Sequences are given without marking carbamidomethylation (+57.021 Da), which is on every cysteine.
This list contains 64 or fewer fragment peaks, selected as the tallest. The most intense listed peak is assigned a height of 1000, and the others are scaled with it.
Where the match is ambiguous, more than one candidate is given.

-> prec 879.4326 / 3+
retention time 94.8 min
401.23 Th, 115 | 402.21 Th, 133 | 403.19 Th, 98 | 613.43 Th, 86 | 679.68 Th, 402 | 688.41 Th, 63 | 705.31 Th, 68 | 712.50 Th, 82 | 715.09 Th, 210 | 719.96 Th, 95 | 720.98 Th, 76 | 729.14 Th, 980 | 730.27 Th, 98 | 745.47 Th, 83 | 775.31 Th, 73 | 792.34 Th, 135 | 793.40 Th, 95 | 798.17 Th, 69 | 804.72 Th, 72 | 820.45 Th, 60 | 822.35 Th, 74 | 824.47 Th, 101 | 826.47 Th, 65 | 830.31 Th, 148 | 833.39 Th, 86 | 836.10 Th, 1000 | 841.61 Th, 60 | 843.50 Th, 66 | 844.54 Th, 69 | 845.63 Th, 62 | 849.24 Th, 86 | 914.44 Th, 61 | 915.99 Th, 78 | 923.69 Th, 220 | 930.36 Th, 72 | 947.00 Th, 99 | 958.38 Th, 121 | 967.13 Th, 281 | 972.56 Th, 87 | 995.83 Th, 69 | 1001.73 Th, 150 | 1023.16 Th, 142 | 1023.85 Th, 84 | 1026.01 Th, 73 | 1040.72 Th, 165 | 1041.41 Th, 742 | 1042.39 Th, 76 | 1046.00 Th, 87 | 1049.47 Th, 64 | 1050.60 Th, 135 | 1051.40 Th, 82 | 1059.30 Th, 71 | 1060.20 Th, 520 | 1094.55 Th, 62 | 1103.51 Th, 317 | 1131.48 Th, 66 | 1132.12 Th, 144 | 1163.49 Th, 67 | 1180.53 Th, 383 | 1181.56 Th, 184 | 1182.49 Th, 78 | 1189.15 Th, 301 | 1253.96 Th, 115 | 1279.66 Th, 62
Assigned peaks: 705.31 y6 | 792.34 y7 +S | 1180.53 y10 +PCM | 1279.66 y11 +V | 745.47 b7 | 844.54 b8 +V | 679.68 b13^2 | 729.14 b14^2 +V | 1103.51 b20^2 | 836.10 b23^3 +GNE | 688.41 y6-NH3 | 775.31 y7-NH3 | 1163.49 y10-NH3 | 826.47 b8-H2O | 719.96 b14-H2O^2 | 1050.60 b19-H2O^2 | 1181.56 y10 iso1
Shortlist:
  DKISSTIVAQSARVPCMSWSGNEL (prob. 0.90)
Elemental formula: C111H182N32O38S2 | Calculated mass: 2635.2734 Da | Precursor mass error: +1.0 ppm | Intensity explained: 41% | Bonds covered: 8 of 23 | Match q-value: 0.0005 | From protein: Acetyl-CoA carboxylase (cut6, P78820) | Protein positions: 195-218 | Taxon: Schizosaccharomyces pombe

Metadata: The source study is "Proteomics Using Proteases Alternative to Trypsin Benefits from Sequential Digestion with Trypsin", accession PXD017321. organism=Schizosaccharomyces pombe OY26. Acquisition: CID on LTQ Orbitrap Elite. Fragment tolerance: 0.5 m/z.